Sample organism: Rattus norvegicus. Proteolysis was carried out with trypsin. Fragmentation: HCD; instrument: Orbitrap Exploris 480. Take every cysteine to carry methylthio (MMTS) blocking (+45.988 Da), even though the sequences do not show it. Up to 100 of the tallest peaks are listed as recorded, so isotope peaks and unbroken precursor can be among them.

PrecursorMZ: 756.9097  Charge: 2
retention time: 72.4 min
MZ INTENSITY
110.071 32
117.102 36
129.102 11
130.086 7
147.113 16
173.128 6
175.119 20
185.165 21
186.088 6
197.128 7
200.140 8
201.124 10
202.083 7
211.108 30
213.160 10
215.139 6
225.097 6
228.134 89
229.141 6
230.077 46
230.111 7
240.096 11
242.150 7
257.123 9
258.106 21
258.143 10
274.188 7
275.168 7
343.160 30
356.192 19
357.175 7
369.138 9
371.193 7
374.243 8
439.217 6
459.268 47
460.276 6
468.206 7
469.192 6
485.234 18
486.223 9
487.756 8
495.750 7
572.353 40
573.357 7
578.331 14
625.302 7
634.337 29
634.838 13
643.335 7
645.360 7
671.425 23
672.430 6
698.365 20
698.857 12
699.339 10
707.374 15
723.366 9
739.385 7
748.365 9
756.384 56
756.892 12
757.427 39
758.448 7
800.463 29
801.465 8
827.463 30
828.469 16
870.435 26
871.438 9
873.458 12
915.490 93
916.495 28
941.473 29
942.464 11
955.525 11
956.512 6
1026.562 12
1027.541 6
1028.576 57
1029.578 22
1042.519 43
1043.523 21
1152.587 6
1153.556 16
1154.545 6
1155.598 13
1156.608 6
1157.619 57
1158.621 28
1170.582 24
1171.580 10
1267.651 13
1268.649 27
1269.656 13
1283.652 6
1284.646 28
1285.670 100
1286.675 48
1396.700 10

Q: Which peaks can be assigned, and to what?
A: y1 175.12, y2 274.19, y4 459.27, y5 572.35, y6 671.43, y7 800.46, y8 915.49, y9 1028.58, y10 1157.62, y11 1285.67, y11(2+) 643.34, y12(2+) 707.37, b2 228.13, b3 356.19, b4 485.23, y11-H2O 1267.65, y11-NH3 1268.65, y11-H2O(2+) 634.34, y12-NH3 1396.70, y12-H2O(2+) 698.37, y12-NH3(2+) 698.86, b2-NH3 211.11, b4-NH3 468.21, a2 200.14, VI-CO internal 185.17, GQ internal 186.09, VI internal 213.16, QE-H2O internal 240.10, QQ internal 257.12, QE internal 258.11, QEI internal 371.19, QEID internal 486.22, y4 isotope 460.28, y5 isotope 573.36, y11-H2O(2+) isotope 634.84, y6 isotope 672.43, y7 isotope 801.47, y8 isotope 916.50, y9 isotope 1029.58, y10 isotope 1158.62, y11-NH3 isotope 1269.66, y11 isotope 1286.68

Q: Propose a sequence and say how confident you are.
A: VQQEIDEVIGQVR (confident)

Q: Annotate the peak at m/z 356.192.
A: The ion observed at m/z 356.192 is b3. It represents the first 3 residues (VQQ), charge 1+.

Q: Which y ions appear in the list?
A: y1, y2, y4, y5, y6, y7, y8, y9, y10, y11 and y12.

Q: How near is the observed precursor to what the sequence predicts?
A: Calculated m/z: 756.9045; error: +6.9 ppm.

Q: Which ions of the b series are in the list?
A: b2, b3 and b4.